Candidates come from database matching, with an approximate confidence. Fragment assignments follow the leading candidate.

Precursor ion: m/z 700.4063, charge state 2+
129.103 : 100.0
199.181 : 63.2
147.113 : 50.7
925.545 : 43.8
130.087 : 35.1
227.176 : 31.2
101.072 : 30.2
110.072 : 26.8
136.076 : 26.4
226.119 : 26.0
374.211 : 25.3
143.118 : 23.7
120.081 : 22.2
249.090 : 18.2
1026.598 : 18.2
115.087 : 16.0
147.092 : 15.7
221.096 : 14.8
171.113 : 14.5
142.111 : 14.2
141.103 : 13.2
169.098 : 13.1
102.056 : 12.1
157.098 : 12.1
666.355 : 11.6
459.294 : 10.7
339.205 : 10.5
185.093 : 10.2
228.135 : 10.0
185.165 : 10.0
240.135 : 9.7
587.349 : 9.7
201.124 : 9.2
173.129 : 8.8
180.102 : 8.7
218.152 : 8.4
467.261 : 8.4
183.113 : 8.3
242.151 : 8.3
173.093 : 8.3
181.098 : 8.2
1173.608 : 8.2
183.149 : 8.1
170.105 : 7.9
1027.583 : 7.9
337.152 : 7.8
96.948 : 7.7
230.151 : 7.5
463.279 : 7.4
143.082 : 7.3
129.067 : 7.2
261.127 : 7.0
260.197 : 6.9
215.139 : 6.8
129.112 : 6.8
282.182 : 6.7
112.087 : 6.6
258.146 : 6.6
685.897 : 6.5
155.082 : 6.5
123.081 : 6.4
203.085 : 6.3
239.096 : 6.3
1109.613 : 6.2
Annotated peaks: 147.11 (y1); 260.20 (y2); 459.29 (y4); 587.35 (y5); 925.55 (y8); 463.28 (y8^2); 1026.60 (y9); 227.18 (b2); 374.21 (b3); 129.10 (y1-H2O); 130.09 (y1-NH3); 199.18 (a2); 339.21 (internal PQL); 467.26 (internal PQLQ); 666.36 (internal PQLQQA); 101.07 (imm(Q))
Assignment: LIM[Oxidation]TPQLQQAIK
Probability correct: 99%
Modifications: oxidation on M3
Formula: C62H110N16O18S
Explained intensity: 47%
Backbone bonds with an ion: 7 of 11
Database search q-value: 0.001
Source protein: RNA polymerase, sigma-54 (Sigma N) factor (rpoN, A0A0K2G9L8)
Location: 13-24
Measured neutral mass: 1398.798 Da
Stretches of unproven order: P5-L7, Q9-A10

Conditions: Taxon: Nitrospira moscoviensis. Soluble proteins: bead/sonication lysis, TCA precipitation, urea, DTT/IAM, trypsin, high pH RP fractionation (8 fractions). Membranes: French press, ultracentrifugation, DDM solubilisation, LysC/trypsin/chymotrypsin digests, Oasis HLB. Nano-LC DDA on Q Exactive Plus, duplicate injections. Sample details: strain: M-1; genome: NZ_CP011801.1; material: cells; medium: NOB mineral salts medium with nitrite; setting: membrane bioreactor, steady state; extract: membrane protein fraction (DDM solubilised). Proteins were cut into peptides with trypsin.